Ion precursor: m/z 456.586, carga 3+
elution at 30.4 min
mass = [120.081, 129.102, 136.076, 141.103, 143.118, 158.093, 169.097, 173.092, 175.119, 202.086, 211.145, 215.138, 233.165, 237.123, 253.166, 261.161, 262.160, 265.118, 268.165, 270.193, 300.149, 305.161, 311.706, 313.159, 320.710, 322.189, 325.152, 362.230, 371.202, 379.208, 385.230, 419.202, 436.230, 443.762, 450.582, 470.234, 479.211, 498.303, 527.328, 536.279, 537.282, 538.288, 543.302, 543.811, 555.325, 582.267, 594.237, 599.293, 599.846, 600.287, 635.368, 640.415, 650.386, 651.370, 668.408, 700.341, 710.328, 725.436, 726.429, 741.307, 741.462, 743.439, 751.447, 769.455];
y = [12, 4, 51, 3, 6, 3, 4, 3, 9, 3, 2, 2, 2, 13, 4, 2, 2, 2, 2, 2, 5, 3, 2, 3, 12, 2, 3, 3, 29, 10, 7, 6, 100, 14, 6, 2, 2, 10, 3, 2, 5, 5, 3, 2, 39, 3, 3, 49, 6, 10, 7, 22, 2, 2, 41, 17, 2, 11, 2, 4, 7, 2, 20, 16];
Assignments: 175.12 [y1], 322.19 [y2], 379.21 [y3], 436.23 [y4], 599.29 [y5], 300.15 [y5^2+], 700.34 [y6], 270.19 [b2], 498.30 [b4], 555.33 [b5], 668.41 [b6], 769.46 [b7], 385.23 [b7^2+], 158.09 [y1-NH3], 305.16 [y2-NH3], 419.20 [y4-NH3], 582.27 [y5-NH3], 253.17 [b2-NH3], 751.45 [b7-H2O], 527.33 [a5], 640.42 [a6], 741.46 [a7], 450.58 [parent-H2O^3+], 215.14 [internal LT], 237.12 [internal TY-CO], 265.12 [internal TY], 120.08 [imm(F)], 136.08 [imm(Y)]
Suggested sequence: IRLDGLTYGGFR
Confidence: 0.99
Monoisotopic mass: 1366.7357 Da
Explained intensity: 73%
Bonds covered: 9 of 11
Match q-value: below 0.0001
Protein: Uncharacterized protein (Amuc_1786, B2UMP8)
Order not shown by the fragments: I1-R2, L3-D4

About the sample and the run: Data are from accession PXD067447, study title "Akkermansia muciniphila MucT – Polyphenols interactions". Origin (species): Akkermansia muciniphila ATCC BAA-835. Sample details: strain: MucT (ATCC BAA-835); material: cells; medium: basal medium; treatment: vehicle control; time: 21 h. For digestion, trypsin was used. Peptides were fragmented with HCD and the spectra were recorded on Orbitrap Exploris 480.